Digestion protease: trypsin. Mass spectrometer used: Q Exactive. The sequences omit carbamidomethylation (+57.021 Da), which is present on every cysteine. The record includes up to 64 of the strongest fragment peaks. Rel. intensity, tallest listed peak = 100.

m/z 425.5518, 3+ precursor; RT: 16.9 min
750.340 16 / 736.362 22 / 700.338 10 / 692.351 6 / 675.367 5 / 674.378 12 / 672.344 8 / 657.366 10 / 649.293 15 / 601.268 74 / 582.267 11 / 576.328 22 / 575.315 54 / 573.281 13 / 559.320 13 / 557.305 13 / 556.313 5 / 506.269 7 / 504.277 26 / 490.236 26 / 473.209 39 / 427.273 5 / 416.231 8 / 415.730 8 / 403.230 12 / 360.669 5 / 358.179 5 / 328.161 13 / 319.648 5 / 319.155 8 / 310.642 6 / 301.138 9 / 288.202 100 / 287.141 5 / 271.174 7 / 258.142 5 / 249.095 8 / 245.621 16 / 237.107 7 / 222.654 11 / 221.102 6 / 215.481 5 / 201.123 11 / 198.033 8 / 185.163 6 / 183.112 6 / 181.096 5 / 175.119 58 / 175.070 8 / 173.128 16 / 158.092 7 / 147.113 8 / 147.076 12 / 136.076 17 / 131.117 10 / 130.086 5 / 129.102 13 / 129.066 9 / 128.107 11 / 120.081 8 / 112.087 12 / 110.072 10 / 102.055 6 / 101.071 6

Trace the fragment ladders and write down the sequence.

Charge 3+ and m/z 425.5518 put the neutral mass of the precursor at 1273.634 Da.

Reading the y ions from the C-terminus, with water plus a proton (19.018) as the start:
y1 175.119: +156.101 = R
y2 288.202: +113.083 = L/I
y3 403.230: +115.028 = D
y4 504.277: +101.047 = T
y5 575.315: +71.038 = A
y6 674.378: +99.063 = V
From: last y ion; to: whole peptide (MH+); difference: 600.26 = a gap of unknown composition

Series: b; read from: N-terminus; start: a proton (1.007):
b 358.179: +357.172 = a gap of unknown composition
b 473.209: +115.030 = D
b 601.268: +128.059 = Q
b 700.338: +99.070 = V

Result: (357.172 Da)DQVATDLR, incomplete where a mass is shown. L stands for leucine or isoleucine, which have the same mass.

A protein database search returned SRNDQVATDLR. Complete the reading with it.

357.172 Da is SRN, whose residues add up to 357.176.
The whole peptide comes to 1273.637 Da, against 1273.634 measured.

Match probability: 0.99
Fragment matches:
* 101.071 = immonium Q
* 112.087 = immonium R-NH3
* 158.092 = y1-NH3
* 175.119 = y1
* 237.107 = b4 2+
* 271.174 = y2-NH3
* 288.202 = y2
* 301.138 = b5 2+
* 358.179 = b3
* 403.230 = y3
* 473.209 = b4
* 504.277 = y4
* 557.305 = y5-H2O
* 575.315 = y5
* 601.268 = b5
* 672.344 = a6
* 674.378 = y6
* 700.338 = b6